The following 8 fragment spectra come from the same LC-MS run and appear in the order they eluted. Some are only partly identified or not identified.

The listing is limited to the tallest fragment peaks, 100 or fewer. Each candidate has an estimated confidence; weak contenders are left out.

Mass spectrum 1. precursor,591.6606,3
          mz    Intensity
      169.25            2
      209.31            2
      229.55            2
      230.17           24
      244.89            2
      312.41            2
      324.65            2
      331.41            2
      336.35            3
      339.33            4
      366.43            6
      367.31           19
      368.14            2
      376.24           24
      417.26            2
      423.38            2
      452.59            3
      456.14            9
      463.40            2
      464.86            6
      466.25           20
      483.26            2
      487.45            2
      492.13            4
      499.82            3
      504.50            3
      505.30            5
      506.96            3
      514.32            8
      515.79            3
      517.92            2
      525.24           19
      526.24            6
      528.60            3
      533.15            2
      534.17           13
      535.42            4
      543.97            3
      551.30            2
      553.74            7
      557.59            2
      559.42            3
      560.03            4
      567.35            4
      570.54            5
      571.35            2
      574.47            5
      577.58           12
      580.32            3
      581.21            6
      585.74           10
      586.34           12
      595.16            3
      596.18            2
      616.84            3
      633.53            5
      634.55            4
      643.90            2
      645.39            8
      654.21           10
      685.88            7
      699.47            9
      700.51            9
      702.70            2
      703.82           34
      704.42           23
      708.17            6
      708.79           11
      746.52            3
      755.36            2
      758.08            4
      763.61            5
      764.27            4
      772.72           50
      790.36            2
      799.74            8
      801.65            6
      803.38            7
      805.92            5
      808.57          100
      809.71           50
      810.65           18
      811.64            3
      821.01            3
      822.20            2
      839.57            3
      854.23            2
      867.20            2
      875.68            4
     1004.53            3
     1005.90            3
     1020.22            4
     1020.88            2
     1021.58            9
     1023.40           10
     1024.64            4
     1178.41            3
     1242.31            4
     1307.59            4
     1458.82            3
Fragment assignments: no assignments
Proposed sequence: unidentified

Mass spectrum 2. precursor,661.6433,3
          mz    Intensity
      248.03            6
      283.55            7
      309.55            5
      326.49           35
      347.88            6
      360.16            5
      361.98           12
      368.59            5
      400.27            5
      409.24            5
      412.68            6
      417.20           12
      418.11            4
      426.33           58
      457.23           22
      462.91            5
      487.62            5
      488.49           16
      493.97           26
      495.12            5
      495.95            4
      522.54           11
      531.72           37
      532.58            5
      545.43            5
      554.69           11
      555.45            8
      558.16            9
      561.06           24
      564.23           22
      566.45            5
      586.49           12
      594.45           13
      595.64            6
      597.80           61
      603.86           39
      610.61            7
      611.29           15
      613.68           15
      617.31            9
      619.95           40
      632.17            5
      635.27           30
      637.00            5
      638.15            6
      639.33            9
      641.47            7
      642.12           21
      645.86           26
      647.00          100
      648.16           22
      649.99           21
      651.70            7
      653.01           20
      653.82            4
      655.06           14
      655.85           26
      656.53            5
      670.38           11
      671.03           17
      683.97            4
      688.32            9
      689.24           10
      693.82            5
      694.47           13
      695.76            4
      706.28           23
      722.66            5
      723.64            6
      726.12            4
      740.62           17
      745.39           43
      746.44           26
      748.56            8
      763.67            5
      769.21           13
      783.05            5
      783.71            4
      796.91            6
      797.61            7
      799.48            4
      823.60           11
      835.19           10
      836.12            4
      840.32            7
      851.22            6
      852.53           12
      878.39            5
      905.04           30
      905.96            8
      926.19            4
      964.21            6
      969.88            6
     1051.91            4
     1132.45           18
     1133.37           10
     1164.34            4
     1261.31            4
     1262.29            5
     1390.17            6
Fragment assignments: no assignments
Proposed sequence: none found

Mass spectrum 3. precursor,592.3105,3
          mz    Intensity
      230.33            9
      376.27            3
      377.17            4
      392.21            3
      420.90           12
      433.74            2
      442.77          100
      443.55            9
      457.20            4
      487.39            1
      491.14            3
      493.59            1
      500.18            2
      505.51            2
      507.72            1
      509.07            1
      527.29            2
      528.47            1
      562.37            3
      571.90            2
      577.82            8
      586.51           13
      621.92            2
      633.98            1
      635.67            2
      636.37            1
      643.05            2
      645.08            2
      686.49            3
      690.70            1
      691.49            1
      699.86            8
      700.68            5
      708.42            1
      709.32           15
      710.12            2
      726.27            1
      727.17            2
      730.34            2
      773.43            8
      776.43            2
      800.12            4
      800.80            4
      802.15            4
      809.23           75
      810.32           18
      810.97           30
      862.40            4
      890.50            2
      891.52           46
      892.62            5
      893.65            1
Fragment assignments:
442.77	y6^2
891.52	b5
586.51	prec-H2O^3
699.86	y10^2
892.62	b5+i
377.17	b1
562.37	a3
376.27	y1
392.21	y5^2
500.18	y7^2
643.05	y9^2
Proposed sequence: (+229.16)-FNVWDTAGQEK(+229.16) and a sodium ion in place of a proton (+21.982 Da), position not fixed by the fragments
Estimated confidence: 90%

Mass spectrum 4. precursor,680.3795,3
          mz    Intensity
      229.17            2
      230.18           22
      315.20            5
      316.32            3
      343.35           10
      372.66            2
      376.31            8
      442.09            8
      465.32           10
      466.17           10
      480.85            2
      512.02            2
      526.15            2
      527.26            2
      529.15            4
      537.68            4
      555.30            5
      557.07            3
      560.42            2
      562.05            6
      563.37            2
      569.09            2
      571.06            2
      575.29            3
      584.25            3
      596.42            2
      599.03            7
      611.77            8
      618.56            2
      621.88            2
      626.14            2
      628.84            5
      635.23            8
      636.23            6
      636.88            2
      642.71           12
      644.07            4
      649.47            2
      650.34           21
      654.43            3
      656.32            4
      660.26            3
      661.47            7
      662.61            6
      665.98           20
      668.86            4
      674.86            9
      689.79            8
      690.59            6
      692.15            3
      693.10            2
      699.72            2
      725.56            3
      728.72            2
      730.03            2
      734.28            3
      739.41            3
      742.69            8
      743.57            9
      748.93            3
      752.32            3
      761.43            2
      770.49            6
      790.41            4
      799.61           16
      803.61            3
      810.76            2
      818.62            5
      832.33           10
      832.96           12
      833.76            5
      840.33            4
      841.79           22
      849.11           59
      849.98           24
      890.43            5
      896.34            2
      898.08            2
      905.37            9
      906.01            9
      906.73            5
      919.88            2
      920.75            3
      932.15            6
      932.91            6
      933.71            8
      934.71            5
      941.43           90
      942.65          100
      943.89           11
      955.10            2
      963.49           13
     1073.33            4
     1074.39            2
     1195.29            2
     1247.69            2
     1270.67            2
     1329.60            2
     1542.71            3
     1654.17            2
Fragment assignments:
849.11	y13^2
799.61	y12^2
832.33	b13^2
343.35	b1
635.23	y9^2
376.31	y1
661.47	y4
770.49	b5
315.20	a1
656.32	b4
739.41	b11^2
Proposed sequence: (+229.16)-IVLTNPVC(+57.02)TEVGEK(+229.16) + a sodium ion in place of a proton (+21.982 Da) (site open)
Estimated confidence: 90%

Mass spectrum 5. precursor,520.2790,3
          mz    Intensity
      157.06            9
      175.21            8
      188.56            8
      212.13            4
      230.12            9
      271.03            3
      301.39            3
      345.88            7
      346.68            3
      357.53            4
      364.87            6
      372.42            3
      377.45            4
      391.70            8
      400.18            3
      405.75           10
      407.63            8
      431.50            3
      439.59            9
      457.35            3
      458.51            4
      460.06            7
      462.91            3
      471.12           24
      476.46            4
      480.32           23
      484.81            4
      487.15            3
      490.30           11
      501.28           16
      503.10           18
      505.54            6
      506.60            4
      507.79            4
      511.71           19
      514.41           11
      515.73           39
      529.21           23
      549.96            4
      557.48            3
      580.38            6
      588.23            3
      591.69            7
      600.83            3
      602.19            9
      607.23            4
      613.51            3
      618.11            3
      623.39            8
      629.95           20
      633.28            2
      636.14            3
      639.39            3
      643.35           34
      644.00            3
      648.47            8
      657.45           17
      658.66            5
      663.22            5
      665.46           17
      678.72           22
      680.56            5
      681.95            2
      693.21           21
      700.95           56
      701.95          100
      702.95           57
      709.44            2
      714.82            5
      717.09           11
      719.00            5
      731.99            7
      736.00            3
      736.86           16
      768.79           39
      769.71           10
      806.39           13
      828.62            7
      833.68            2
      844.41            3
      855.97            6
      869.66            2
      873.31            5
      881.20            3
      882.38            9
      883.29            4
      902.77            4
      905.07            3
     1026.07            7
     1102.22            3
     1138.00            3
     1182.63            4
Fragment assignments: no assignments
Proposed sequence: no peptide assigned

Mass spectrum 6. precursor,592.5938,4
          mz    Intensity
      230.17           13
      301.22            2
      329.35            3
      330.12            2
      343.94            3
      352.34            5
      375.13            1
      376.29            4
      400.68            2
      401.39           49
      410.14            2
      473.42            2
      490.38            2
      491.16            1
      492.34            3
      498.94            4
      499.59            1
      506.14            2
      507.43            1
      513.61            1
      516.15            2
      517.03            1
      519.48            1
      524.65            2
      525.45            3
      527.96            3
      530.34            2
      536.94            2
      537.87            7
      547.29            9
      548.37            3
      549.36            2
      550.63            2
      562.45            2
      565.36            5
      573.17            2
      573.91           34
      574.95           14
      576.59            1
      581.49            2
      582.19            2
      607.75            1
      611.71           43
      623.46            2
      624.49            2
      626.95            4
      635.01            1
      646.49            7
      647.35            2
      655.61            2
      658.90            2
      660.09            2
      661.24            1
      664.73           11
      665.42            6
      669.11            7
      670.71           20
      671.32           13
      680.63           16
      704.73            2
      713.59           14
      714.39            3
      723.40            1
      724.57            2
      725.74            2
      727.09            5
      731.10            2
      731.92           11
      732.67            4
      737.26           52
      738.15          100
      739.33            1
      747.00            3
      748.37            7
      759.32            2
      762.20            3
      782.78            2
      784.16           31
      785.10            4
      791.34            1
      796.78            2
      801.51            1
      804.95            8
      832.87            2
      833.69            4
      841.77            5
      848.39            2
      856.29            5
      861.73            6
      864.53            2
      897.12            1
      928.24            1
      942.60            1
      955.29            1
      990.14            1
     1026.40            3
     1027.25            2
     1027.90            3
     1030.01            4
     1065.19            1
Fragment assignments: no assignments
Proposed sequence: no peptide assigned

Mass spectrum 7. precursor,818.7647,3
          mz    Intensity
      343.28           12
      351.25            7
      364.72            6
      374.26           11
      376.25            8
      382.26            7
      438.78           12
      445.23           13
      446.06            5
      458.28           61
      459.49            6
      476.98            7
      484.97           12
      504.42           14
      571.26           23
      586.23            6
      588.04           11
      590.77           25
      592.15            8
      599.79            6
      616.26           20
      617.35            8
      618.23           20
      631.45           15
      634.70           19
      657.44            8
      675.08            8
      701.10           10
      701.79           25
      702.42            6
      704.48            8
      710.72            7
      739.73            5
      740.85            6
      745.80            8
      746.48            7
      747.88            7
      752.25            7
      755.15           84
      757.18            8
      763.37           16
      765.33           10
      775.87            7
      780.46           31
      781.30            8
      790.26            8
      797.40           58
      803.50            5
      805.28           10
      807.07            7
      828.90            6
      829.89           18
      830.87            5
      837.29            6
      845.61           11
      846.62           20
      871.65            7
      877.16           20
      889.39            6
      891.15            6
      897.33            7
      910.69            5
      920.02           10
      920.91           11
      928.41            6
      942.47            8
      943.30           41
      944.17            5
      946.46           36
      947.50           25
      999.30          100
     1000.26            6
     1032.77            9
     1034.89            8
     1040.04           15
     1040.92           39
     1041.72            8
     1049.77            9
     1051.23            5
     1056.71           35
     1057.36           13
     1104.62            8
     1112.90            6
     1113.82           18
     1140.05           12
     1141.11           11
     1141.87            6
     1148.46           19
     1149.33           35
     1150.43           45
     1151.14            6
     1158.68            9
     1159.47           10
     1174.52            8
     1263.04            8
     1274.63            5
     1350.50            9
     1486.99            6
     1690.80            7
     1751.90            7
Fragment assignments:
999.30	y15^2
755.15	b11^2
458.28	b2
797.40	b5
946.46	y6
1056.71	y16^2
947.50	y6+i
590.77	y8^2
571.26	b3
829.89	y12^2
1040.04	b16^2
504.42	y2
343.28	b1
942.47	y14^2 or b6-H2O
704.48	y4
745.80	b11-H2O^2
376.25	y1
747.88	y11^2
928.41	y6-H2O
1274.63	b9
Proposed sequence: (+229.16)-IDLPEYQGEPDEISIQK(+229.16) with a sodium ion in place of a proton (+21.982 Da); the site is not settled
Estimated confidence: 90%

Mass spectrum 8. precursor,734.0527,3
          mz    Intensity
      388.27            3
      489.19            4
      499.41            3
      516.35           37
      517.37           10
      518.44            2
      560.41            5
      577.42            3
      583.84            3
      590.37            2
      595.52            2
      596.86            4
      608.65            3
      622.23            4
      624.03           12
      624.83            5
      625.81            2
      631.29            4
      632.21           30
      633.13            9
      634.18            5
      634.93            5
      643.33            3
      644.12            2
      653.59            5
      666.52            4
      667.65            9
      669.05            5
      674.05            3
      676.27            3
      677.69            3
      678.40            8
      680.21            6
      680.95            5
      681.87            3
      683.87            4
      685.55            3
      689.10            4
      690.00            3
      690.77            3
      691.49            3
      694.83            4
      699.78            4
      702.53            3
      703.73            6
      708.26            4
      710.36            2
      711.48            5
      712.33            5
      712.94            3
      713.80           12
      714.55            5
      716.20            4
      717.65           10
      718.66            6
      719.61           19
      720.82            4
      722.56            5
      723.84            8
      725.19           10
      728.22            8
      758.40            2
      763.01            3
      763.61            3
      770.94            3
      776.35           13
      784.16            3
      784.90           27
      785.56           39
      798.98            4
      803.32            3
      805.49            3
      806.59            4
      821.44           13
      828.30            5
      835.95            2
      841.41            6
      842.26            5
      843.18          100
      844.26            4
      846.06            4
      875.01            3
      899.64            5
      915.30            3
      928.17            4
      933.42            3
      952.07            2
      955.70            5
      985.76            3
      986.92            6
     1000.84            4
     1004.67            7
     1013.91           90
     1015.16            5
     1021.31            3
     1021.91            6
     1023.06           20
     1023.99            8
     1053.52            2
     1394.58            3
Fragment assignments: no assignments
Proposed sequence: unassigned

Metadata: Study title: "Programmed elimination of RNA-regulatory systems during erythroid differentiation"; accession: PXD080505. Organisms in this study: Homo sapiens and Mus musculus. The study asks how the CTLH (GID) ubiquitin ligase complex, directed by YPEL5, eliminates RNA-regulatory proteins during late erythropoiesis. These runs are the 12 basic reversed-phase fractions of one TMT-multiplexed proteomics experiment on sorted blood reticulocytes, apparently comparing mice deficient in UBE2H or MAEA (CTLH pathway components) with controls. Sorted reticulocytes lysed in urea, reduced/alkylated, chloroform-methanol precipitated, Trypsin/LysC digested, TMT labeled, pooled, basic pH reversed-phase fractionated (12 fractions), nanoLC on Accucore C18, Orbitrap Lumos/Ascend with FAIMS in SPS-MS3 mode. The sample: material: sorted blood reticulocytes; method: TMT multiplexed, SPS-MS3 with FAIMS; fraction: BPRP fraction 11. Protease: trypsin. Ions fragmented via CID. Fragment masses are of low resolution, good to about 0.5 m/z.